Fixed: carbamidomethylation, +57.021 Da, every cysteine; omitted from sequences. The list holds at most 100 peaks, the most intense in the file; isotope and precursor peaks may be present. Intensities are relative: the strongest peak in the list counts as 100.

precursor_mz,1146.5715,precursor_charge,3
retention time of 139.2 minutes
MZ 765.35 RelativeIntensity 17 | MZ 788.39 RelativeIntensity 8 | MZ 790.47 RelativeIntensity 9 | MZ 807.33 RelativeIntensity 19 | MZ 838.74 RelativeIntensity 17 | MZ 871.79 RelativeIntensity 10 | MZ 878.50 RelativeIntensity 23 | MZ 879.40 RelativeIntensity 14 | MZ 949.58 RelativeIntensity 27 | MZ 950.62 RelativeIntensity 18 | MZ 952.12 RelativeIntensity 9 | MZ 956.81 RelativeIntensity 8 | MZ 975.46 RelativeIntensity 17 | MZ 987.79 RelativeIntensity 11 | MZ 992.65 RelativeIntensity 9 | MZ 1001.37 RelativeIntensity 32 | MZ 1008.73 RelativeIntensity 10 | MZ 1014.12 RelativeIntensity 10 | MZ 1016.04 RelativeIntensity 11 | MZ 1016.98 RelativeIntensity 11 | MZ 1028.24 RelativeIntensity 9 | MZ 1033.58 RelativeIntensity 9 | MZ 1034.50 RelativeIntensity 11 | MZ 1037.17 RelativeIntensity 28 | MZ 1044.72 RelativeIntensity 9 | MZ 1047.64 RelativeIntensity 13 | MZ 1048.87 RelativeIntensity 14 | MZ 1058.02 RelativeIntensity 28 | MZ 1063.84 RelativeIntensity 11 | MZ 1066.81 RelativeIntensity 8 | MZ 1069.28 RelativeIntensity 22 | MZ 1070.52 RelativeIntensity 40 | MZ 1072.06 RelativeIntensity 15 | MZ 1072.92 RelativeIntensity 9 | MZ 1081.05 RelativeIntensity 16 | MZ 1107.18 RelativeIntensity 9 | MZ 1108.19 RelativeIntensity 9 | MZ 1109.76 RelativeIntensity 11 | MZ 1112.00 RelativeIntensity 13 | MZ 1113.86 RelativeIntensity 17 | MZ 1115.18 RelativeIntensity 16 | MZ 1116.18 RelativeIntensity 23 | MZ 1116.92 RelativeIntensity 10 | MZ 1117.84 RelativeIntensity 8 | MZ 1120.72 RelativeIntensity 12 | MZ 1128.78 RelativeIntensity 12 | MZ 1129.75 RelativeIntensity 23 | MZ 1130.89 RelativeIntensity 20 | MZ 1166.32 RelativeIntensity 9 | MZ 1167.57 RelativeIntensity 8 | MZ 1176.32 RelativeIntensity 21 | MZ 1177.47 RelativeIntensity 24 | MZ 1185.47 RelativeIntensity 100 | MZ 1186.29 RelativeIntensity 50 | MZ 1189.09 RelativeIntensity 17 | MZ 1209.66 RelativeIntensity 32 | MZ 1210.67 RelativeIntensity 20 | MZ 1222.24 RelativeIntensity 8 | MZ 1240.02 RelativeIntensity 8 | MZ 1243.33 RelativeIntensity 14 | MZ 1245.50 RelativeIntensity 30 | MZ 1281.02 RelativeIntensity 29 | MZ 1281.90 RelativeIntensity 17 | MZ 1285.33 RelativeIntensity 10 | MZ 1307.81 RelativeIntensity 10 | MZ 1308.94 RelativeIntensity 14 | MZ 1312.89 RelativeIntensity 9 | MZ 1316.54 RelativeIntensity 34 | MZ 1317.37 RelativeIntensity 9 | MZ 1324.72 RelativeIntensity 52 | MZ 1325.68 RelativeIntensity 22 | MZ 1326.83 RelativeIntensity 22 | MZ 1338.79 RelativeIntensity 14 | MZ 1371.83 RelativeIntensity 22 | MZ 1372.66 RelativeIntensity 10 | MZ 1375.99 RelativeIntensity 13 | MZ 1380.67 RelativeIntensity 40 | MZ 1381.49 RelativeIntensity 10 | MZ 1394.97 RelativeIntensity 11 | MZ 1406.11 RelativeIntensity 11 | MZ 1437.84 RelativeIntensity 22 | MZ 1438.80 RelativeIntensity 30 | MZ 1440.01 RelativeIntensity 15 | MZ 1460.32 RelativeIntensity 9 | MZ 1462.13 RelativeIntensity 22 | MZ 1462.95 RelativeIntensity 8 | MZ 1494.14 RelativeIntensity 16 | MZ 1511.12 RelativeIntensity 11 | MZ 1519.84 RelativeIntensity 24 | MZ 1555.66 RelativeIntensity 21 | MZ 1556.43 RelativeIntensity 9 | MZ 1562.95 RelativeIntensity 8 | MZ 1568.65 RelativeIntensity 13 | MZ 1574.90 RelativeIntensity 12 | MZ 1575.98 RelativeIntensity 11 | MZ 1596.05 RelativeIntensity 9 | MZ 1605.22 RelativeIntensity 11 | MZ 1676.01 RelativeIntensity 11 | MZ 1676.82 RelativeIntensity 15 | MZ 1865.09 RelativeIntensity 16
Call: VMVADYQFDPLKNQITHIDFLAINMSEER
Match probability: 99%
PTMs: none
Explained intensity: 34%
Bonds covered: 12 of 28
From protein: Large ribosomal subunit protein bL25 (rplY, Q99WA2)
Residues: 72-100
Organism: Staphylococcus aureus
Residues the ladder does not order: V1-Y6, F8-D9, P10-K12, N13-I15, F20-L21, N24-R29
Peak assignments: y20++ 1185.47, y11+ 1324.72, y23++ 1380.67, y22++ 1316.54, b17++ 1001.37, y10+ 1209.66, b21++ 1245.50, b22++ 1281.02, y8+ 949.58, y7+ 878.50, y11+ 13C 1325.68, y12+ 1437.84, y10+ 13C 1210.67, y8+ 13C 950.62, y6+ 765.35, y14++ 838.74, b19++ 1115.18, y7+ 13C 879.40, y13+ 1574.90, y13+ 13C 1575.98, y17++ 1016.04, b7-NH3+ or y20+++ 790.47

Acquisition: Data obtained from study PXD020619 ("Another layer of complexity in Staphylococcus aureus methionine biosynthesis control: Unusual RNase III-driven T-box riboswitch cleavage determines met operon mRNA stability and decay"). Derived from Staphylococcus aureus subsp. aureus str. Newman. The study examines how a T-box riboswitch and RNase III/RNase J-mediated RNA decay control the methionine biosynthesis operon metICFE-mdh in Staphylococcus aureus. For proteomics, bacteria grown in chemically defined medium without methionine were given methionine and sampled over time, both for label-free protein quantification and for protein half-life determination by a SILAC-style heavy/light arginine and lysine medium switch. The sample was digested using trypsin. The data were collected using CID fragmentation. MS2 resolution: low (0.5 m/z tolerance).